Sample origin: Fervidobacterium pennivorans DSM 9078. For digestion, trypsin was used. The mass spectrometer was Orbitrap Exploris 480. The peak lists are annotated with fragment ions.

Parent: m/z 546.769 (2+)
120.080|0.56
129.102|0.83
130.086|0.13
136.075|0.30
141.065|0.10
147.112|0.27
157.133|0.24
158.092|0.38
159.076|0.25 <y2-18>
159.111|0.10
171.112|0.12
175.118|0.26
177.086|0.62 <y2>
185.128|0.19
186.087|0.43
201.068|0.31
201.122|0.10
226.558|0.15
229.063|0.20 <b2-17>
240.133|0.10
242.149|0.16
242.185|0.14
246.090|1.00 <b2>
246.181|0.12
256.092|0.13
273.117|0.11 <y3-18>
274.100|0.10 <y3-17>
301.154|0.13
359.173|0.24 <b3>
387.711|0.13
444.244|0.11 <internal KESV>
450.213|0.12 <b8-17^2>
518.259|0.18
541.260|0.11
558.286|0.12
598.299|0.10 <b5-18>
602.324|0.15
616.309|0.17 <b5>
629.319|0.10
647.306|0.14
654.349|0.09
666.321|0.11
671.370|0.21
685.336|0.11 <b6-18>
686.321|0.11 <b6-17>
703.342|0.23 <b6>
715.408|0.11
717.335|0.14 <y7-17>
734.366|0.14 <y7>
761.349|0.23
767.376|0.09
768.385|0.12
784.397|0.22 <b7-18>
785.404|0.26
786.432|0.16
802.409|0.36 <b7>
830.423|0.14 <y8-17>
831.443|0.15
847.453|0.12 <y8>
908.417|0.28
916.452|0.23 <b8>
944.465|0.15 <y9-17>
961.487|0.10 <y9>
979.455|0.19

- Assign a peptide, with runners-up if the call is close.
  MNLKESVNAS, secure, 99%

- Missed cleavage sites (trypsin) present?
  Number missed: 1, directly after K4.

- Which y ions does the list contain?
  y2, y7, y8 and y9.

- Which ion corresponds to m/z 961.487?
  The peak at m/z 961.487 is the ion y9, which here means the last 9 residues (NLKESVNAS), charge 1+.

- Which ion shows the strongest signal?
  The ion b2 accounts for m/z 246.090: the first 2 residues (MN), charge 1+.